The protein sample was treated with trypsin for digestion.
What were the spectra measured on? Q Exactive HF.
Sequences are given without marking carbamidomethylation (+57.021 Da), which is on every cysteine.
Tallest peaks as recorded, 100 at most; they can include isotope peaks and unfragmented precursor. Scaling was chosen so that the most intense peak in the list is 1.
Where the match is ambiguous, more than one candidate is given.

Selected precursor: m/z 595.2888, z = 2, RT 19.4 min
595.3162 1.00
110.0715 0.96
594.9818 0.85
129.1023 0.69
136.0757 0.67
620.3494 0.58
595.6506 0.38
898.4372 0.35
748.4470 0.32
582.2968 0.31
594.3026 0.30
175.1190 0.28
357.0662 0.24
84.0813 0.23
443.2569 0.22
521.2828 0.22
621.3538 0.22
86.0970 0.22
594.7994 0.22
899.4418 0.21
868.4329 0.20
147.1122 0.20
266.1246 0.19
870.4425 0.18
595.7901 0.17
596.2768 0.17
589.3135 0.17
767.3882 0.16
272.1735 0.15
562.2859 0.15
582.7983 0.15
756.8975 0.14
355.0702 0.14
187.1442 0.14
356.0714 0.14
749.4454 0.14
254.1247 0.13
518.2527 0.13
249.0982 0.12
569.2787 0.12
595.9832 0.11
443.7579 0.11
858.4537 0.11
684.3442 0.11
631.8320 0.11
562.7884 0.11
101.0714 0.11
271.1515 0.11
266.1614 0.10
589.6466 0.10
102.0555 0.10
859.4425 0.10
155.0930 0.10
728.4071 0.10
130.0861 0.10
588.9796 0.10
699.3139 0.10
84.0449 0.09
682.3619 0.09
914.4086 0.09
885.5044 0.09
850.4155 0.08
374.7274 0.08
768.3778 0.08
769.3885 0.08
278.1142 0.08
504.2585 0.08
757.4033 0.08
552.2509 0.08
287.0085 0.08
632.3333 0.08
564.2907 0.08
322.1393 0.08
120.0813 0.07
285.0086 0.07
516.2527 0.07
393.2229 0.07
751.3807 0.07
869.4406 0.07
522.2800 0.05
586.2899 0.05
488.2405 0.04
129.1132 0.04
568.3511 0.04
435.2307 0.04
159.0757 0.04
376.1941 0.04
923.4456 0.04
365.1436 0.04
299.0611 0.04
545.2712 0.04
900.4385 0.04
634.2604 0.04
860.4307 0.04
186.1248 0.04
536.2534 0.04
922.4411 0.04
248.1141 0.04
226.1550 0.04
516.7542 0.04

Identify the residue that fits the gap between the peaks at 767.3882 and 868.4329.
The spacing of 101.0447 matches threonine (T), whose residue mass is 101.0477.

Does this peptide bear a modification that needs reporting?
The answer is no.

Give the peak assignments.
147.1122 y1 +K
767.3882 y6
868.4329 y7 +T
516.2527 y8²⁺ +Y
159.0757 b2 +TG
322.1393 b3 +Y
129.1023 y1-H2O
130.0861 y1-NH3
850.4155 y7-H2O
536.2534 y9-NH3²⁺
552.2509 b5-H2O
84.0813 Imm-K-NH3
120.0813 Imm-F
136.0757 Imm-Y
516.7542 y8²⁺ 13C
869.4406 y7 13C

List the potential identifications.
TGYTFANCKK
Chance of being right: 0.99
Looks chimeric with: NRPSGGISEHKVQFAR (3+), giving y1 175.1190, b2 271.1515, y3 393.2229, y4 521.2828, b6 569.2787, y5 620.3494, b7 682.3619, y6 748.4470, b8 769.3885, y7 885.5044, b9 898.4372